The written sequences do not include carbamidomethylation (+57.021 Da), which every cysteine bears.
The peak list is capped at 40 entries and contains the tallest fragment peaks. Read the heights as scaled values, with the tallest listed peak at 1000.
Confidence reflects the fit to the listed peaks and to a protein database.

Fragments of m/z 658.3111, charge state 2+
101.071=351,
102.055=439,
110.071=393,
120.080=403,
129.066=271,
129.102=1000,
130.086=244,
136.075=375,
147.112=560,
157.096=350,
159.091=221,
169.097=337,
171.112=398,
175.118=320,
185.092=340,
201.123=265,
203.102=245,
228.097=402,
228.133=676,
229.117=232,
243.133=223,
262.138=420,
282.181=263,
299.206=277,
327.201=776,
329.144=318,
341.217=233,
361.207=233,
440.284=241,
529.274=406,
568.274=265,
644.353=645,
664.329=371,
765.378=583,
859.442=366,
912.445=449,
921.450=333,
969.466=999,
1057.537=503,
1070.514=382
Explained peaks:
147.112: y1 +K
262.138: y2 +D
361.207: y3 +V
664.329: y6 +TAM
765.378: y7 +T
912.445: y8 +F
969.466: y9 +G
1070.514: y10 +T
129.102: y1-H2O
130.086: y1-NH3
228.097: b3-H2O
329.144: b4-H2O
120.080: F immonium
Candidates:
  GSTTGFTTAMVDK (99%)
Chemical formula: C55H90N14O21S | Error: -3.7 ppm | Intensity explained: 40% | Backbone bonds with an ion: 8 of 12 | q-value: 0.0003 | Order not fixed by the main ion series: G1-T3, T8-M10

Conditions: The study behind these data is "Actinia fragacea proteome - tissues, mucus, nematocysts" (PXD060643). The sample material stems from Actinia fragacea. Experimental condition: extract: SDT buffer protein extract, trypsin digest. The sample was digested using trypsin. Peptides were fragmented with HCD and the spectra were recorded on Q Exactive HF.